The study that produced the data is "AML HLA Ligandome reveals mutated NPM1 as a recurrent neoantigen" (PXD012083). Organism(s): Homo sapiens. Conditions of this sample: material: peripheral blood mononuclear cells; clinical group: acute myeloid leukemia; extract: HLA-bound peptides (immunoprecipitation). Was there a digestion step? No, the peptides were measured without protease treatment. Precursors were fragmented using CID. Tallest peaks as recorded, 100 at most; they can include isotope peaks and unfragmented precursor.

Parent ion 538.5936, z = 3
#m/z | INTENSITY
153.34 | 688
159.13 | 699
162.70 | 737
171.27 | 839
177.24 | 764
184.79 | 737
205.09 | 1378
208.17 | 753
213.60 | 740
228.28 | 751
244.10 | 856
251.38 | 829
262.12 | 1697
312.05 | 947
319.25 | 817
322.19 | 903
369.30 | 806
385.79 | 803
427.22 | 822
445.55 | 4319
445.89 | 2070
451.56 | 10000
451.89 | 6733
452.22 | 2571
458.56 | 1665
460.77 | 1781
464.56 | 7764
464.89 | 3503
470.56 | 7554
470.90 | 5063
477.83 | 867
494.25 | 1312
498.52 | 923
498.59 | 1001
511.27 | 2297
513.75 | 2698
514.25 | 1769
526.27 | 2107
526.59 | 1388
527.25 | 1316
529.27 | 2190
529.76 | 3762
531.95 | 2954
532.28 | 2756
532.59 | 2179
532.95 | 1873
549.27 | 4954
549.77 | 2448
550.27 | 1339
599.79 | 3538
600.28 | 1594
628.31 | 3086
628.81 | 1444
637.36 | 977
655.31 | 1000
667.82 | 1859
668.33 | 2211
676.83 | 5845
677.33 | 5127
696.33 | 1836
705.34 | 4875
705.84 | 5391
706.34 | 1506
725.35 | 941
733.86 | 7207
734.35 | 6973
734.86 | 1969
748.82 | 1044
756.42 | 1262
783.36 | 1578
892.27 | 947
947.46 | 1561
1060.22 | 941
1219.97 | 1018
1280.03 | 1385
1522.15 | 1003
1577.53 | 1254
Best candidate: FGGPGTASRPSSSRSY
Conf.: 98%
Other contenders: none
PTMs: none
Molecular formula: C68H104N22O24
Monoisotopic mass: 1612.7594 Da
Cleavages seen: 8 of 15
Measured neutral mass: 1612.759 Da
Stretches of unproven order: S8-R9, P10-Y16
Annotation: b2 = 205.09; b3 = 262.12; y13+++ = 451.56; y13+++ iso1 = 451.89; y13+++ iso2 = 452.22; y14+++ = 470.56; y14+++ iso1 = 470.90; y9++ = 513.75; precursor-H2O+++ = 532.59; y10++ = 549.27; y10++ iso1 = 549.77; y10++ iso2 = 550.27; y11++ = 599.79; y12++ = 628.31; y12++ iso1 = 628.81; y13-H2O++ = 667.82; y13-NH3++ = 668.33; y13++ = 676.83; y13++ iso1 = 677.33; y14-H2O++ = 696.33; y14++ = 705.34; y14++ iso1 = 705.84; y14++ iso2 = 706.34; y15++ = 733.86; y7 = 783.36